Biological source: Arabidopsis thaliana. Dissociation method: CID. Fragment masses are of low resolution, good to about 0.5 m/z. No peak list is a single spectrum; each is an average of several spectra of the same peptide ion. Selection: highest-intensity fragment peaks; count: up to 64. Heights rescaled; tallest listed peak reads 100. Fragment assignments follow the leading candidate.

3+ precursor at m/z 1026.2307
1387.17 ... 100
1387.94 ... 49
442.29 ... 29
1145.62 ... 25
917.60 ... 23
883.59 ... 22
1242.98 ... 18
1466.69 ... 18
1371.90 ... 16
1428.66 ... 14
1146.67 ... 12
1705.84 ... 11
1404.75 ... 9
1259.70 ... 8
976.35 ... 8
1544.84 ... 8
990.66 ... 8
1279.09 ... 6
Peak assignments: 883.59: y4; 442.29: y4²⁺; 1404.75: y9; 1705.84: y12; 1279.09: y20²⁺; 917.60: b6; 1145.62: b8; 1371.90: b10; 1428.66: b11; 1146.67: b8 13C
Best match: [+304.2054]-NTVAQVVEILGDEYTAADYLK[+304.2054]R
Match confidence: 0.90
Mods: an iTRAQ 8-plex tag on the N-terminus and an iTRAQ 8-plex tag on K21
Molecular formula: C123[13C]14H222N34[15N]2O43
Theoretical neutral mass: 3075.6702 Da
Share of listed intensity explained: 44%
Species: Arabidopsis thaliana
Residues the ladder does not order: N1-T2, V3-V6, V7-E8, D12-E13, Y14-D18, Y19-R22